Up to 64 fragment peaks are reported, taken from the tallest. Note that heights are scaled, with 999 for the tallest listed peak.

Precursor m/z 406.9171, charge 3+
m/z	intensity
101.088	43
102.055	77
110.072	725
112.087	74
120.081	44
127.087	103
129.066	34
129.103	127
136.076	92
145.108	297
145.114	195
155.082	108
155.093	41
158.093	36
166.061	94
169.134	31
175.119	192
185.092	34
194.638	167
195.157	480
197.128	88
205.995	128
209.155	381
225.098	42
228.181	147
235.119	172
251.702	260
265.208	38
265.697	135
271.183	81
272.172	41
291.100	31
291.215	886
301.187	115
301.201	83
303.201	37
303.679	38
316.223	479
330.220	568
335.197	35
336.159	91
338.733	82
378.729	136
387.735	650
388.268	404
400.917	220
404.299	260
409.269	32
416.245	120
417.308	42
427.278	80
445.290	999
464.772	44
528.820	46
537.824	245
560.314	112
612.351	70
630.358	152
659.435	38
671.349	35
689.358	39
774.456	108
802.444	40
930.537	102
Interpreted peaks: y1 = 291.215; y2 = 388.268; y2^2 = 194.638; y3 = 445.290; y4 = 560.314; y5 = 689.358; y6 = 802.444; b1 = 417.308; b1^2 = 209.155; b2^2 = 265.697; b3 = 659.435; b3^2 = 330.220; b4 = 774.456; b4^2 = 387.735; b5^2 = 416.245; b6^2 = 464.772; y3-H2O = 427.278; y5-H2O = 671.349; b4-H2O^2 = 378.729; parent-H2O^3 = 400.917; int GP-CO = 127.087; int GP = 155.082; imm E = 102.055; cleaved tag = 145.108
Assignment: (itraq4)-K(itraq4)LEDGPK(itraq4) (99%)
Modifications: an iTRAQ 4-plex tag on the N-terminus, an iTRAQ 4-plex tag on K1 and an iTRAQ 4-plex tag on K7
Molecular formula: C46[13C]9H95N12[15N]3O15
Theoretical neutral mass: 1217.7345 Da
Matched intensity: 53%
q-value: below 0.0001
Source protein: Elongation factor 1-alpha 1 (Eef1a1, P10126)
Residues: 386-392

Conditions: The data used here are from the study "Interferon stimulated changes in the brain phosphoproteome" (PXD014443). Origin (species): Mus musculus. Recorded for this sample: material: primary astrocytes; extract: singly phosphorylated peptides; fraction: 2. Peptides were generated by digestion with trypsin. Instrument | Q Exactive.